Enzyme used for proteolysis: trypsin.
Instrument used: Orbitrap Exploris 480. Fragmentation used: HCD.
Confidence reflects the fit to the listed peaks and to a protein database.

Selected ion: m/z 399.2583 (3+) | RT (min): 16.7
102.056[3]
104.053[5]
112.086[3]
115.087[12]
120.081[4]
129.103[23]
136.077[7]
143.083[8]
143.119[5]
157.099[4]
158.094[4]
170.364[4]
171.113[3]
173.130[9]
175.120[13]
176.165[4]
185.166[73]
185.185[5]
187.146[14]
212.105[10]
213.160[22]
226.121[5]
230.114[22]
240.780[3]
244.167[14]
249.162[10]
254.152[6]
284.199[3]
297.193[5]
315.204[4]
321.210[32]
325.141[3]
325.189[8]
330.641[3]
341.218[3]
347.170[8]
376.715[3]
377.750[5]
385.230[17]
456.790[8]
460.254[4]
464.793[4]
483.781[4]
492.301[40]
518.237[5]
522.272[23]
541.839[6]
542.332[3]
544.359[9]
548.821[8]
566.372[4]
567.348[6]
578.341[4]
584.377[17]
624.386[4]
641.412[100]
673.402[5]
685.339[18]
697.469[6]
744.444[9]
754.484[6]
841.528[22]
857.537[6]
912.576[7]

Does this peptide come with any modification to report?
Modifications to report: none.

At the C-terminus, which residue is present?
R (arginine).

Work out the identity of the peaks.
175.120 y1 | 544.359 y4 | 641.412 y5 | 321.210 y5++ | 754.484 y6 | 377.750 y6++ | 841.528 y7 | 912.576 y8 | 456.790 y8++ | 492.301 y9++ | 541.839 y10++ | 213.160 b2 | 284.199 b3 | 158.094 y1-NH3 | 624.386 y5-NH3 | 483.781 y9-NH3++ | 185.166 a2 | 115.087 int AA-CO | 143.083 int AA | 143.119 int VA-CO | 171.113 int VA | 212.105 int AAS-H2O | 226.121 int PQ | 230.114 int AAS | 112.086 R-NH3 immonium

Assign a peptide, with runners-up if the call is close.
{"LVAASLPQKLR": "99%"}

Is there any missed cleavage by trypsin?
The peptide has 1, after K9.

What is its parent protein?
2Fe-2S ferredoxin-type iron-sulfur binding domain protein (DEACI_1433, A0A8S0X4H8), residues 155 to 165.

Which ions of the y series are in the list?
y1, y4, y5, y6, y7, y8, y9 and y10.

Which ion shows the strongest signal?
That peak, m/z 641.412, is y5: the last 5 residues (PQKLR), charge 1+.